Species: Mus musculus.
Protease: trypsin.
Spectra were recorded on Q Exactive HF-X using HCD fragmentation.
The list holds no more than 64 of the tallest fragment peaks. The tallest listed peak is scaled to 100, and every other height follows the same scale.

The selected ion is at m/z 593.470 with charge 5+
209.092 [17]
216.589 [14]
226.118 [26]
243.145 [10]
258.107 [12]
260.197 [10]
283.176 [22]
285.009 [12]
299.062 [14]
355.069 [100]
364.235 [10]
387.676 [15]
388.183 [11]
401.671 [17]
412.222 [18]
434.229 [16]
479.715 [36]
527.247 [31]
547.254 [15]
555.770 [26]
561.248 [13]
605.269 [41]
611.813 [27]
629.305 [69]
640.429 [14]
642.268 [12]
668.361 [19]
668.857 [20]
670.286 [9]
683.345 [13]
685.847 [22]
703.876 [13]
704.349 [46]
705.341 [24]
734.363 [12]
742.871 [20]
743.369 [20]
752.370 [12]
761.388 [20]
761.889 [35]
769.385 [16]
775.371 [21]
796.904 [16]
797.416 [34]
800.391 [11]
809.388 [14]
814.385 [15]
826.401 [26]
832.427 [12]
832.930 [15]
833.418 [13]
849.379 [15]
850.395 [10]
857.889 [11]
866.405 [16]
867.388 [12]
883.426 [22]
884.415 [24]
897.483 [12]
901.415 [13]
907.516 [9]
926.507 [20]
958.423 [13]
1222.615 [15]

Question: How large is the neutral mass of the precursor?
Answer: 2962.314 Da. Working: subtract the proton mass 1.00728 from the m/z, then multiply by 5.

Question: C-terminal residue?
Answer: Arginine, symbol R.

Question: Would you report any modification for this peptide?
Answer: Negative.

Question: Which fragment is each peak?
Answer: y6++ (434.23); y8++ (555.77); y9++ (629.31); y10++ (685.85); y11++ (742.87); y12++ (800.39); y13++ (857.89); b6++ (401.67); b7 (901.42); b8 (958.42); b8++ (479.72); b9++ (561.25); y8-NH3++ (547.25); y11-NH3++ (734.36); y13-NH3++ (849.38); y11++ isotope (743.37)

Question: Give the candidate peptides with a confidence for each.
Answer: HHHENFVGYQDDNLFQDEMRYLR
Reliability: 99%

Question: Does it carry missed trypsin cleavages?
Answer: The number of missed sites is 1: after R20.